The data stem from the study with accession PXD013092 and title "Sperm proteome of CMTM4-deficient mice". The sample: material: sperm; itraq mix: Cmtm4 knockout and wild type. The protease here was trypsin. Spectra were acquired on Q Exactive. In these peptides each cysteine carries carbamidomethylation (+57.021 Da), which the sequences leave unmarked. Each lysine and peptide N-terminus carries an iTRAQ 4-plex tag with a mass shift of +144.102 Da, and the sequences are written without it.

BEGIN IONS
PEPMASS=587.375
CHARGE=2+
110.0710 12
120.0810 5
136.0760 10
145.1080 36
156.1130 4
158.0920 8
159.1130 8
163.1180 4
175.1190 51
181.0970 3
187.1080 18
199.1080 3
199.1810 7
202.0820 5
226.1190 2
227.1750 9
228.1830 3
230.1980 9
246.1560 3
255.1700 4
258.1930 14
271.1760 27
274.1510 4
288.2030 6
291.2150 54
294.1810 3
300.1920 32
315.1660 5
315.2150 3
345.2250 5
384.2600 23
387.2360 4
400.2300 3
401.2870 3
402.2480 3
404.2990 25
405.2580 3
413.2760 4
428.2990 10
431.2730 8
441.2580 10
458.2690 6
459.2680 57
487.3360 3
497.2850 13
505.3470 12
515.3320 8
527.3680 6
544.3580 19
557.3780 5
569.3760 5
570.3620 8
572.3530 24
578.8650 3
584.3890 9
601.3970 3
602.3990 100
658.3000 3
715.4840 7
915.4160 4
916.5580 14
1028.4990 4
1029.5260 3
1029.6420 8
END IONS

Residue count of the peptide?
Residue count: 8.

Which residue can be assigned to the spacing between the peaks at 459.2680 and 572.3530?
With a residue mass of 113.0841, leucine or isoleucine (L/I) matches the gap of 113.0850.

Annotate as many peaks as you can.
145.1080 cleaved tag, 181.0970 PT-H2O internal, 199.1080 PT internal, 202.0820 SN internal, 230.1980 a1, 258.1930 b1, 291.2150 y1, 315.1660 SNI internal, 345.2250 b2, 404.2990 y2, 431.2730 a3, 441.2580 b3-H2O, 459.2680 b3, 487.3360 y3-H2O, 505.3470 y3, 544.3580 a4, 572.3530 b4, 578.8650 parent-NH3++, 584.3890 y4-H2O, 602.3990 y4, 715.4840 y5, 916.5580 y7

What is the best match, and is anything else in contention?
ISNIPTIK
Probability: 99%

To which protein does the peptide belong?
Glutathione S-transferase A4 (Gsta4, P24472), residues 188 to 195.

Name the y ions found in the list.
y1, y2, y3, y4, y5 and y7.